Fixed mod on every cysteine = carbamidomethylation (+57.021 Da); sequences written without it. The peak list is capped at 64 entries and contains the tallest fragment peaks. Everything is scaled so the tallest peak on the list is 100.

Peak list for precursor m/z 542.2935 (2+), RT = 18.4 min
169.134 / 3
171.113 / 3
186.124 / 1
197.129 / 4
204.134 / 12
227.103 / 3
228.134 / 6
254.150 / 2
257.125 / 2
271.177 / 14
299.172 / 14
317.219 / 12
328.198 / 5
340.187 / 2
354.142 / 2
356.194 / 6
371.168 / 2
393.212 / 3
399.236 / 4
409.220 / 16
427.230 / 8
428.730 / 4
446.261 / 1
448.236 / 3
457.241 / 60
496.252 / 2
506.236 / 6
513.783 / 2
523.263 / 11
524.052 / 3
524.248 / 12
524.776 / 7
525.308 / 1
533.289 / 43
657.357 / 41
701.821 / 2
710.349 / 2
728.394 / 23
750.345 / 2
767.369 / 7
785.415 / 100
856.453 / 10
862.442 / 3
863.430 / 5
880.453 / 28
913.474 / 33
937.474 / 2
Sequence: GLGAGANPEIGK, 99%
Molecular formula: C46H78N14O16
Calculated mass: 1082.5720 Da
Intensity explained: 94%
Peak assignments:
171.113	b2
186.124	y2-H2O
204.134	y2
227.103	PE internal
228.134	b3
257.125	GAGA internal
271.177	a4
299.172	b4
317.219	y3
328.198	a5
340.187	PEI internal
356.194	b5
393.212	y8 2+
399.236	a6
409.220	b6-H2O
427.230	b6
428.730	y9 2+
446.261	y4
448.236	y10-H2O 2+
457.241	y10 2+
513.783	y11 2+
523.263	b7-H2O
524.248	b7-NH3
525.308	y5-H2O
533.289	p-H2O 2+
657.357	y6
728.394	y7
750.345	b9-NH3
767.369	b9
785.415	y8
856.453	y9
862.442	b10-H2O
863.430	b10-NH3
880.453	b10
913.474	y10
937.474	b11

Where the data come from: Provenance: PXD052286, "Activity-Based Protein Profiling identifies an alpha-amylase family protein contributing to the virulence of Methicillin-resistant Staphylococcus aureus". Source species: Staphylococcus aureus. Live cells labelled with biotinylated probes (2 µM) or DMSO, lysed in RIPA, streptavidin enrichment, on-bead trypsin digestion, C18 cleanup; nanoLC C18 60 min gradient, Orbitrap Exploris 480 DDA Top20; Proteome Discoverer 2.5. Experimental condition: strain: USA300 JE2; material: cells; medium: tryptic soy agar with 100 mM MgCl2; time: 24 h growth; extract: streptavidin enrichment of probe-labelled proteins. Proteolysis: trypsin. Fragmented by CID.